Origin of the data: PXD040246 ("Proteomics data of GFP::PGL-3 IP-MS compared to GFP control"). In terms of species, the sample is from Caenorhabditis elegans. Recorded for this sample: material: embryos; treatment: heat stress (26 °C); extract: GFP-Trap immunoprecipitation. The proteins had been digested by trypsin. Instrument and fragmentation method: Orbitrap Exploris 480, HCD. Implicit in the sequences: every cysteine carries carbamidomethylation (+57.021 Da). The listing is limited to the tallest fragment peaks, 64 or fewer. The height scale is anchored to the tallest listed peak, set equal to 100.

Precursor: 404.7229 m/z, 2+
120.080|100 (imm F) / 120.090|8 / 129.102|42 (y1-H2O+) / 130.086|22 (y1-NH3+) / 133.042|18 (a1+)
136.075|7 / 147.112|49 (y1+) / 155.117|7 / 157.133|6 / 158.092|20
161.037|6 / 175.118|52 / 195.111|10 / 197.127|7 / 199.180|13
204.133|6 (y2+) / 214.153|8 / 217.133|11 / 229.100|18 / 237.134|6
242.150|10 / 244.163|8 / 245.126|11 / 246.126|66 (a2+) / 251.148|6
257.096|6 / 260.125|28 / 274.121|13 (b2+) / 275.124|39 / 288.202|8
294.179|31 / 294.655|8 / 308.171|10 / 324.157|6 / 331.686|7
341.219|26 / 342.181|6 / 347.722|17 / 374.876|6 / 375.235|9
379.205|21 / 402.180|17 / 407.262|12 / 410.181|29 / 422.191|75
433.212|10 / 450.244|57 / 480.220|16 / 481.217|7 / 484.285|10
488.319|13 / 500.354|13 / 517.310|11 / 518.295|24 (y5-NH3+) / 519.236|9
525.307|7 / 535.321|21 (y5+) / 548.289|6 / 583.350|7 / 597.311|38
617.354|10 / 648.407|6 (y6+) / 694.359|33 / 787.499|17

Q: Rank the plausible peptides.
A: CLAIFGK [strong]

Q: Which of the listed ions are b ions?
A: b2.